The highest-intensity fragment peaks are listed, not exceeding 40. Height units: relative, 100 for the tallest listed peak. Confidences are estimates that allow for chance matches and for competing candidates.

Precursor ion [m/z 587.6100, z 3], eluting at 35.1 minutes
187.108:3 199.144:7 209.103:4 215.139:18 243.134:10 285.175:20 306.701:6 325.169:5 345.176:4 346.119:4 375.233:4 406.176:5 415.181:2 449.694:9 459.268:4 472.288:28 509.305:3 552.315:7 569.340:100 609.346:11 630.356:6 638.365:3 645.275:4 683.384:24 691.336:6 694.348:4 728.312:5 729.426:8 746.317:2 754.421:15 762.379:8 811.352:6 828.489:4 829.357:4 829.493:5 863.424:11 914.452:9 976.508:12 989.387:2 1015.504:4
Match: LEGSEETTC[Carbamidomethyl]ANPPSLR
Confidence in the match: confident
Runners-up: none in contention
PTMs: carbamidomethylation on C9; Molecular formula: C71H117N21O29S; Residues the ladder does not order: L1-E2, G3-E6, S14-R16
Fragment annotation: y5 569.34, y4 472.29, y6 683.38, y5(2+) 285.18, a2 215.14, y7 754.42, b2 243.13, y8 914.45, y5-NH3 552.32, b7-H2O 728.31, y3 375.23, y9 1015.50, internal C[Carbamidomethyl]AN 346.12, b8-H2O 829.36, b6 645.28, b9-H2O 989.39, b7 746.32

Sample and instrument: The analysed material came from Homo sapiens. Sample conditions: material: exosomes (extracellular vesicles) from AML blasts; clinical group: acute myeloid leukemia; method: LC-MS/MS, Q Exactive. Proteolysis was carried out with trypsin. The fragmentation method was HCD.